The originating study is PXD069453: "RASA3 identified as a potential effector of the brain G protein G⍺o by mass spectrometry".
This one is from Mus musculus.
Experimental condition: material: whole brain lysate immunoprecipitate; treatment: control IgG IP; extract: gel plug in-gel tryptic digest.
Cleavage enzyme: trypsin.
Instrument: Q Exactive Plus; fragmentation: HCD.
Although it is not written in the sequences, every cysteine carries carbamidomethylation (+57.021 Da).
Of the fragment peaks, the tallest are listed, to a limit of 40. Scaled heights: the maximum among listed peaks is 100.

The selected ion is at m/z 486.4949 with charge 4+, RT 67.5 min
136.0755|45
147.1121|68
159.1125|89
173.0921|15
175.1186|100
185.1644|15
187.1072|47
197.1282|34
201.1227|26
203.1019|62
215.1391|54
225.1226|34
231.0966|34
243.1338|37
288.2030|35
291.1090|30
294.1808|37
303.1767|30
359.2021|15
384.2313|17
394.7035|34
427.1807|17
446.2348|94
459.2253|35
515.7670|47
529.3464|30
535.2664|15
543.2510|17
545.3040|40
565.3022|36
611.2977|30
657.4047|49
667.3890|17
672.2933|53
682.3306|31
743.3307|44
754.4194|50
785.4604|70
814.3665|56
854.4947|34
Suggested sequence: RQEEEAAVLEAGEEARR
Posterior probability: 99%
Also possible: none in contention
Mods: none
Molecular formula: C78H131N27O31
Calculated mass: 1941.9504 Da
Cleavages seen: 8 of 16
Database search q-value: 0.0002
Source protein: Myosin-14 (Myh14, Q6URW6)
Residues: 1400-1416
Taxon: Mus musculus
Stretches of unproven order: R1-E4, A11-R16
Annotation: 175.1186 [y1+], 394.7035 [y7++], 459.2253 [y8++], 515.7670 [y9++], 543.2510 [b4+], 565.3022 [y10++], 672.2933 [b5+], 743.3307 [b6+], 814.3665 [b7+]